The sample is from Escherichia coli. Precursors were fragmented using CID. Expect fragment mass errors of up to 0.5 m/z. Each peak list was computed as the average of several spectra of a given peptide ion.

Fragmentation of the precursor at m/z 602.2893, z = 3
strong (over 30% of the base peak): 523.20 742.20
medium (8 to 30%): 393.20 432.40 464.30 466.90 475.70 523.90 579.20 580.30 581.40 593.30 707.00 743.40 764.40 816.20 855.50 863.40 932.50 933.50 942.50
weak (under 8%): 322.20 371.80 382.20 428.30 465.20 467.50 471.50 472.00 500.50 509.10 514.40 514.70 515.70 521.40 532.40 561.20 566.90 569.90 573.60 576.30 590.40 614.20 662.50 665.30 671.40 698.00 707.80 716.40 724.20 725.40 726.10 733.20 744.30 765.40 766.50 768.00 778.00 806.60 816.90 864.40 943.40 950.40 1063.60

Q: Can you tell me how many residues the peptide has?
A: 16 amino acid residues.

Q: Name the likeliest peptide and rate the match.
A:
1) HLPDSDVVSIYDAAM[Oxidation]R (confidence 0.99)

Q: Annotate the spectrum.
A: 322.20 [y2], 393.20 [y3], 464.30 [y4], 579.20 [y5], 742.20 [y6], 855.50 [y7], 942.50 [y8], 521.40 [y9^2], 778.00 [y14^2], 665.30 [b6], 764.40 [b7], 863.40 [b8], 432.40 [b8^2], 950.40 [b9], 475.70 [b9^2], 1063.60 [b10], 671.40 [b12^2], 707.00 [b13^2], 816.20 [b15^2], 932.50 [b9-18], 466.90 [b9-18^2], 523.20 [b10-18^2], 465.20 [y4 M+1], 580.30 [y5 M+1], 765.40 [b7 M+1], 864.40 [b8 M+1], 933.50 [b9-18 M+1], 943.40 [y8 M+1]